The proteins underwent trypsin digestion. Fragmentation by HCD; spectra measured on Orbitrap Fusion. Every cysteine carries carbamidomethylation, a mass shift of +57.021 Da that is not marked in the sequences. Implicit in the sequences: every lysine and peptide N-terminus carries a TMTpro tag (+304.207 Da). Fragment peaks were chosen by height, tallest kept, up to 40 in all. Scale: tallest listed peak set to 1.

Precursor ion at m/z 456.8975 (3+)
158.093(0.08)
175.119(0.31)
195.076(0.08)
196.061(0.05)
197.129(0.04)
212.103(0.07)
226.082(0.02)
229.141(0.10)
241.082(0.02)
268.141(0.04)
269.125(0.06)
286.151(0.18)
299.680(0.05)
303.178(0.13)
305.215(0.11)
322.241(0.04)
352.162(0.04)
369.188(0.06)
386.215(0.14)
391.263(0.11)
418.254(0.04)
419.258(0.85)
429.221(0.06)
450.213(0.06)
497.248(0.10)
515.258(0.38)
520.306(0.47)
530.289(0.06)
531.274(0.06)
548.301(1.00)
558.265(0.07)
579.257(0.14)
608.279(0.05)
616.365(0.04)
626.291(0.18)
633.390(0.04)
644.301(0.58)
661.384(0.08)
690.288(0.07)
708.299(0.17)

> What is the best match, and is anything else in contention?
1. NELEEM(ox)QR	very strong, 99%

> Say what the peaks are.
548.301 [b2], 419.258 [b1], 644.301 [y5-CH4SO], 520.306 [a2], 515.258 [y4-CH4SO], 175.119 [y1], 286.151 [y2-NH3], 708.299 [y5], 386.215 [y3-CH4SO], 579.257 [y4], 303.178 [y2], 305.215 [intact tag], 391.263 [a1], 661.384 [b3], 158.093 [y1-NH3], 690.288 [y5-H2O], 450.213 [y3], 531.274 [b2-NH3], 530.289 [b2-H2O], 633.390 [a3]

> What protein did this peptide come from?
Synaptosomal-associated protein 25 (Snap25, P60881), residues 9 to 16.

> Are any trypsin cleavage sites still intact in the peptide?
Count: 0.

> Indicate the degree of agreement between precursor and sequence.
Calculated m/z: 456.8965; error: +2.3 ppm.